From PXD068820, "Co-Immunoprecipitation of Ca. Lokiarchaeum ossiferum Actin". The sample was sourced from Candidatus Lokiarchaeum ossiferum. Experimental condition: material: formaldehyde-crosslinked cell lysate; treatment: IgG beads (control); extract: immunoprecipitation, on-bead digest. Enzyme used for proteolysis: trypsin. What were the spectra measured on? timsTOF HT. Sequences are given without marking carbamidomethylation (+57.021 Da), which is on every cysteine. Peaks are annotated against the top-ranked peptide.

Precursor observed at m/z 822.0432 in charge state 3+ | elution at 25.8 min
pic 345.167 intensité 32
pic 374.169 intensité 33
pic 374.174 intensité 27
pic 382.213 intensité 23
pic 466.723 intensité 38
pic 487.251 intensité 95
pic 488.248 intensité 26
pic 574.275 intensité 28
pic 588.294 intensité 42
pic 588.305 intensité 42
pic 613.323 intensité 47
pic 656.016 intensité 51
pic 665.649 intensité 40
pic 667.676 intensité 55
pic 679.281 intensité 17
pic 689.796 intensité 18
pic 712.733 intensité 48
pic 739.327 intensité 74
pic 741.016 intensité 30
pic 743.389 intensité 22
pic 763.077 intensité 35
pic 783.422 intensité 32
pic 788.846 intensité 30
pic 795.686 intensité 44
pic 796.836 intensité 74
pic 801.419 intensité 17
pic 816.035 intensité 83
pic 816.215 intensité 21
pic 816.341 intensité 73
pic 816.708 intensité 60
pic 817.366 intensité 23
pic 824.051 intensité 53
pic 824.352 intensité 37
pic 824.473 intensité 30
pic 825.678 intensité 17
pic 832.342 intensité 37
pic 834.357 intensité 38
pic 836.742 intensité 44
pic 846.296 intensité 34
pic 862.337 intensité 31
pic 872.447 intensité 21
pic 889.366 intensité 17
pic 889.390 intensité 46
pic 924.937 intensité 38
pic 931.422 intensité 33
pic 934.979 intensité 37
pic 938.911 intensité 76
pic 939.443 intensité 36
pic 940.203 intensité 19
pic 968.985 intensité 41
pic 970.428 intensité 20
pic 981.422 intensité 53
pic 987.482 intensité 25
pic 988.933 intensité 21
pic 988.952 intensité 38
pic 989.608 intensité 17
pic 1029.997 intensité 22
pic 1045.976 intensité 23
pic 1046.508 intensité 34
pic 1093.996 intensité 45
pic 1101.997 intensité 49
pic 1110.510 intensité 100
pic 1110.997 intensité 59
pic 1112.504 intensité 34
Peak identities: y4+ = 487.251, y5+ +T = 588.294, y7+ +NV = 801.419, y8+ +A = 872.447, y9+ +D = 987.482, y18++ = 988.952, y19++ +N = 1045.976, y20++ +E = 1110.510, b3+ +MIE = 374.174, b12++ = 689.796, b13++ +V = 739.327, b14++ +D = 796.836, b16++ +AN = 889.390, b17++ +V = 938.911, b20++ +TPQ = 1101.997, p-H2O+++ = 816.035
First choice: MIENENESSKTDVDANVTPQDK (99%)
Modified residues: none | Molecular formula: C99H162N28O43S | Monoisotopic mass: 2463.1071 Da | Mass error: +0.3 ppm | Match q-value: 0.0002 | Observed mass: 2463.108 Da | Stretches of unproven order: M1-I2, E5-D12, P19-Q20, D21-K22